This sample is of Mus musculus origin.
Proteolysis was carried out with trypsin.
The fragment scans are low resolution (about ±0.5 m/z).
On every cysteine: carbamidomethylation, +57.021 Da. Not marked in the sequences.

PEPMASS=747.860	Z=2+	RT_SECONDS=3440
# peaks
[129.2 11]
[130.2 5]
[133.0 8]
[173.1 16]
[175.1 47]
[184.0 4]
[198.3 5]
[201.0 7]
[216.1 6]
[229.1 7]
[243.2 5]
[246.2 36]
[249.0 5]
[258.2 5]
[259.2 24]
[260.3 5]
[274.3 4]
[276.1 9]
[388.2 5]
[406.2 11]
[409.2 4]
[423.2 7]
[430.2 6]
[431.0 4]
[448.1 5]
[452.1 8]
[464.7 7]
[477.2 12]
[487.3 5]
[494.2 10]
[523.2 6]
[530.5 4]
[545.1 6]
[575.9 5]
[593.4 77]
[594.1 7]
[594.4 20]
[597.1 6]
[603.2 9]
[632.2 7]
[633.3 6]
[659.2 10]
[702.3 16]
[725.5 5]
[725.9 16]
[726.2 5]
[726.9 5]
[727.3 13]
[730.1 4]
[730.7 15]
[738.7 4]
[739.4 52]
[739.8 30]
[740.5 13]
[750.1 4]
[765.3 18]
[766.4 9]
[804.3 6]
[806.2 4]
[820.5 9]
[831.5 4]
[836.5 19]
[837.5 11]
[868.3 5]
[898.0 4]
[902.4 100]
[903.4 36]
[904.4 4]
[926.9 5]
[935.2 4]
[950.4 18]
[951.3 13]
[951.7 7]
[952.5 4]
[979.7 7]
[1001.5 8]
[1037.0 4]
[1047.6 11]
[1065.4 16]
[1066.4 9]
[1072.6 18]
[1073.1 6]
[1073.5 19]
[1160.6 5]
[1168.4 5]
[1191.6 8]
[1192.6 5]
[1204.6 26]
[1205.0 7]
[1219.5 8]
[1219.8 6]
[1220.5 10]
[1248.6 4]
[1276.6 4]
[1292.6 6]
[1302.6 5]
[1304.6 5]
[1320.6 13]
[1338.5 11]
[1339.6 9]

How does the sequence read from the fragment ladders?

Precursor (2+) at m/z 747.860: neutral mass 1493.705 Da.

y series | from C-terminus | start H2O + H+ (19.018):
y1 175.1: +156.1 = R
y2 276.1: +101.0 = T
y3 423.2: +147.1 = F
y4 494.2: +71.0 = A
y5 593.4: +99.2 = V
y7 765.3: +171.9 = a gap that could be A + T, or D + G
y8 836.5: +71.2 = A
y9 950.4: +113.9 = N
y10 1065.4: +115.0 = D
Whole peptide (MH+) minus the last y ion: 429.3 = a gap, left open

From the N-terminus, the b series, with one proton (1.007) as its origin:
b ion 430.2: +429.2 = a gap, left open
b ion 659.2: +229.0 = a gap that could be D + N, or K/Q + T
b ion 902.4: +243.2 = a gap that could be D + K/Q, or E + N, or G + W, or R + S
b ion 1001.5: +99.1 = V
b ion 1072.6: +71.1 = A
b ion 1219.5: +146.9 = F
b ion 1320.6: +101.1 = T
MH+ less water exceeds the last b ion by 156.1, corresponding to R

Together the steps give <gap 429.2>DNA<gap 171.9>VAFTR, with each open stretch written as its mass.

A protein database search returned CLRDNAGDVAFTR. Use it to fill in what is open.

C[+57.0215]LR weighs 429.216, for the gap of 429.2.
GD weighs 172.048, for the gap of 171.9.
Total: 1493.705 Da calculated, 1493.705 Da from the precursor.

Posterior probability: 0.99
Annotated peaks: b8 (902.4); y5 (593.4); y1 (175.1); b8 iso1 (903.4); a2 (246.2); y11-NH3 (1204.6); y2-NH3 (259.2); y8 (836.5); b10 (1072.6); y9 (950.4); y7 (765.3); y10 (1065.4); a6 (702.3); b12 (1320.6); y9 iso1 (951.3); y4-NH3 (477.2); y8 iso1 (837.5); y3-NH3 (406.2); b5 (659.2); y4 (494.2); y10 iso1 (1066.4); y2 (276.1); y7 iso1 (766.4); b9 (1001.5); a11 (1191.6); b11 (1219.5); a1 (133.0); y3 (423.2); a12 (1292.6); b3 (430.2); y2-H2O (258.2); b12-H2O (1302.6)